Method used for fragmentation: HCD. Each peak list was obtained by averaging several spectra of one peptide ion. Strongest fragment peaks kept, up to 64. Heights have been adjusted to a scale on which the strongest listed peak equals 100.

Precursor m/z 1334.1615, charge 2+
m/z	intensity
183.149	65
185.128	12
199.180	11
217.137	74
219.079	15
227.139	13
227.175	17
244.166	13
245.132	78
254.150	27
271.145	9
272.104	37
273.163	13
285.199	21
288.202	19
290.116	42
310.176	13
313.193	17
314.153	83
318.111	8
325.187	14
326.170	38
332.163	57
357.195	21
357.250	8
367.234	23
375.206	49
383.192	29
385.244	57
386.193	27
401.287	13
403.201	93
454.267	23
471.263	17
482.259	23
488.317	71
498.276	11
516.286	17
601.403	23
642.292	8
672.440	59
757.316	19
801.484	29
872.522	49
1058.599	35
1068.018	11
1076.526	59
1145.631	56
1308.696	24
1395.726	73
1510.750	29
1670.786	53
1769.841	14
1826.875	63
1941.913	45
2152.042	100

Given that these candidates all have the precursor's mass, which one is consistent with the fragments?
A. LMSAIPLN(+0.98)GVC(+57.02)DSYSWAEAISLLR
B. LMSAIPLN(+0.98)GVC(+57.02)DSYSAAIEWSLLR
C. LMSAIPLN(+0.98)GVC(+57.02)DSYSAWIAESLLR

Result: A, LMSAIPLN(+0.98)GVC(+57.02)DSYSWAEAISLLR. Per candidate, the matched b and y ions number 22 for A, 18 for B and 19 for C.

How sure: 0.99
Peak identities: 288.20 (y2 +LR) | 401.29 (y3 +L) | 488.32 (y4 +S) | 601.40 (y5 +I) | 672.44 (y6 +A) | 801.48 (y7 +E) | 872.52 (y8 +A) | 1058.60 (y9 +W) | 1145.63 (y10 +S) | 1308.70 (y11 +Y) | 1395.73 (y12 +S) | 1510.75 (y13 +D) | 1670.79 (y14 +C(+57.02)) | 1769.84 (y15 +V) | 1826.88 (y16 +G) | 1941.91 (y17 +N(+0.98)) | 2152.04 (y19 +PL) | 1076.53 (y19(2+)) | 245.13 (b2 +LM) | 332.16 (b3 +S) | 403.20 (b4 +A) | 516.29 (b5 +I) | 1068.02 (y19-NH3(2+)) | 314.15 (b3-H2O) | 498.28 (b5-H2O) | 217.14 (a2) | 375.21 (a4) | 185.13 (AI internal) | 199.18 (LL-CO internal) | 219.08 (MS internal) | 227.18 (LL internal) | 272.10 (MSA-H2O internal) | 290.12 (MSA internal) | 326.17 (PLN(+0.98) internal) | 383.19 (PLN(+0.98)G internal) | 385.24 (AISL internal) | 482.26 (PLN(+0.98)GV internal) | 642.29 (PLN(+0.98)GVC(+57.02) internal)